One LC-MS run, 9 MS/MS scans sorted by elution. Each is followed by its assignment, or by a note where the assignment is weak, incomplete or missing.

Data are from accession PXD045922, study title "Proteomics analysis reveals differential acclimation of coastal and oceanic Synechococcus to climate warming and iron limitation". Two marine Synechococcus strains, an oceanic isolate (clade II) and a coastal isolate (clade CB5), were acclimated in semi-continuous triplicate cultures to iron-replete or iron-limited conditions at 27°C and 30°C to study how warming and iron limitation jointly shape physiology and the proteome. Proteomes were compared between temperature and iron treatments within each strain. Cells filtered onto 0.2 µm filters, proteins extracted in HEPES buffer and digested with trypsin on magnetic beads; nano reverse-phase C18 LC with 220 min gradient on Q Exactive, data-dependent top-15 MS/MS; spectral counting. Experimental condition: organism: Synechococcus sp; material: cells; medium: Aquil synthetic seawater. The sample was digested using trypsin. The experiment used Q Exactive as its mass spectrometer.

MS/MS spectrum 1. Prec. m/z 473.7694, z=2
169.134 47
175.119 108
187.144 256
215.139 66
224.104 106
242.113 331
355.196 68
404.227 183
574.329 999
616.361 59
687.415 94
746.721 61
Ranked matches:
1. ASTIVASAAR	strong, 90%
Chemical formula: C39H71N13O14 | Precursor mass error: -0.1 ppm
Peak assignments:
169.134 47 ?
175.119 108 y(1)
187.144 256 int TI-CO
215.139 66 int TI
224.104 106 ?
242.113 331 b(3)-H2O
355.196 68 b(4)-H2O
404.227 183 y(4)
574.329 999 y(6)
616.361 59 ?
687.415 94 y(7)
746.721 61 ?

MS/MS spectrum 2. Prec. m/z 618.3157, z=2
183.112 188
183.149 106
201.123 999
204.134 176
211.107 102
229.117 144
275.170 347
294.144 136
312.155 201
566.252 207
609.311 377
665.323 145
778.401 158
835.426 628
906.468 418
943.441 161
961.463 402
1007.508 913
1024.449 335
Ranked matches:
1. EVTAGLVGPDAGK plus a sodium ion in place of a proton (+21.982 Da), site not determined	strong, 90%
Peak assignments:
183.112 188 ?
183.149 106 ?
201.123 999 a(2)
204.134 176 y(2)
211.107 102 b(2)-H2O
229.117 144 b(2)
275.170 347 y(3)
294.144 136 ?
312.155 201 b(3)-H2O
566.252 207 y(6)
609.311 377 p-H2O^2
665.323 145 y(7)
778.401 158 y(8)
835.426 628 y(9)
906.468 418 y(10)
943.441 161 b(10)-H2O
961.463 402 b(10)
1007.508 913 y(11)
1024.449 335 ?

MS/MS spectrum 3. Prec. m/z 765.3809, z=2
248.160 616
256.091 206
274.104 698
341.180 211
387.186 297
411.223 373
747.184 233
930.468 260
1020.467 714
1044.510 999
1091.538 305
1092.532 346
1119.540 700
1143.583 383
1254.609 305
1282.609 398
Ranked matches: unknown

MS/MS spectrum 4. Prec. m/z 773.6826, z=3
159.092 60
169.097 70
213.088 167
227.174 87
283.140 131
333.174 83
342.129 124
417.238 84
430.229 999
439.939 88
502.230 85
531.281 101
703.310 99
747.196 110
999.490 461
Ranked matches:
1. QYVQSNPDEVC[Carbamidomethyl]PANWTPGEK	weak, 60%
Peak assignments:
159.092 60 immonium W
169.097 70 int PA
213.088 167 int PD
227.174 87 ?
283.140 131 int PAN
333.174 83 y(3)
342.129 124 int PDE
417.238 84 ?
430.229 999 y(4)
439.939 88 ?
502.230 85 b(4)-NH3
531.281 101 y(5)
703.310 99 b(6)-NH3
747.196 110 ?
999.490 461 y(9)

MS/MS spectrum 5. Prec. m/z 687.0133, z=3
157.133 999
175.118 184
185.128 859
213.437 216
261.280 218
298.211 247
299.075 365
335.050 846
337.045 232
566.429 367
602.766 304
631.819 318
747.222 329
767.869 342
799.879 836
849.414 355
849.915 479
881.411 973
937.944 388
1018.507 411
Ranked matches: none found

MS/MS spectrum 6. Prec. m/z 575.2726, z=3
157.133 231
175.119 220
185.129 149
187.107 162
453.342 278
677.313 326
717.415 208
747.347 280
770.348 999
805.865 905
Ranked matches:
1. LAGELMDAANEAGNAVR, carrying a sodium ion in place of a proton (+21.982 Da) at an undetermined site	weak, 40%
Peak assignments:
157.133 231 a(2)
175.119 220 y(1)
185.129 149 b(2)
187.107 162 ?
453.342 278 ?
677.313 326 y(13)^2
717.415 208 ?
747.347 280 ?
770.348 999 y(15)^2
805.865 905 y(16)^2

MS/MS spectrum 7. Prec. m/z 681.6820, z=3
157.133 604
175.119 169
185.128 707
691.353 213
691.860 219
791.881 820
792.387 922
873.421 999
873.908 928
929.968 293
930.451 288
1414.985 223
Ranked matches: not identified

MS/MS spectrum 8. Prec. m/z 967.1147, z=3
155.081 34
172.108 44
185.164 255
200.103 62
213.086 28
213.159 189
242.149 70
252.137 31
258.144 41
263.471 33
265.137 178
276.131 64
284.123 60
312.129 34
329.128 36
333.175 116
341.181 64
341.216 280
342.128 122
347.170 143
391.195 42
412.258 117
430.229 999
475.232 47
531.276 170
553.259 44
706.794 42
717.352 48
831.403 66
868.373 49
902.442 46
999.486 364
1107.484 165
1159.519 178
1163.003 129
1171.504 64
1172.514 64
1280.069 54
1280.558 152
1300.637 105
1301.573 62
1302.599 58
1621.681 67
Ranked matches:
1. VLQAFQYVQSNPDEVC[Carbamidomethyl]PANWTPGEK with a sodium ion in place of a proton (+21.982 Da); the site is not settled	strong, 90%
Peak assignments:
155.081 34 int PG
172.108 44 int QA-CO
185.164 255 a(2)
200.103 62 int QA
213.086 28 ?
213.159 189 b(2)
242.149 70 int LQ
252.137 31 ?
258.144 41 y(2)-H2O
263.471 33 ?
265.137 178 ?
276.131 64 int FQ
284.123 60 int PGE
312.129 34 ?
329.128 36 int C[Carbamidomethyl]PA
333.175 116 y(3)
341.181 64 ?
341.216 280 b(3)
342.128 122 ?
347.170 143 int QAF
391.195 42 int QYV
412.258 117 b(4)
430.229 999 y(4)
475.232 47 int QAFQ
531.276 170 y(5)
553.259 44 ?
706.794 42 ?
717.352 48 y(6)
831.403 66 y(7)
868.373 49 y(15)^2
902.442 46 y(8)
999.486 364 y(9)
1107.484 165 ?
1159.519 178 y(10)
1163.003 129 ?
1171.504 64 ?
1172.514 64 ?
1280.069 54 y(22)^2
1280.558 152 ?
1300.637 105 ?
1301.573 62 ?
1302.599 58 ?
1621.681 67 y(14)

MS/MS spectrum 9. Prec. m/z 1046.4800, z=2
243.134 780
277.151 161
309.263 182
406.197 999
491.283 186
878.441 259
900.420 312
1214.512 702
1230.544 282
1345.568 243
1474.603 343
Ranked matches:
1. IEYIVEDGASDWPTFAEK + a sodium ion in place of a proton (+21.982 Da) (site open)	weak, 40%
Peak assignments:
243.134 780 b(2)
277.151 161 ?
309.263 182 ?
406.197 999 b(3)
491.283 186 ?
878.441 259 y(7)
900.420 312 ?
1214.512 702 b(11)
1230.544 282 y(11)
1345.568 243 y(12)
1474.603 343 y(13)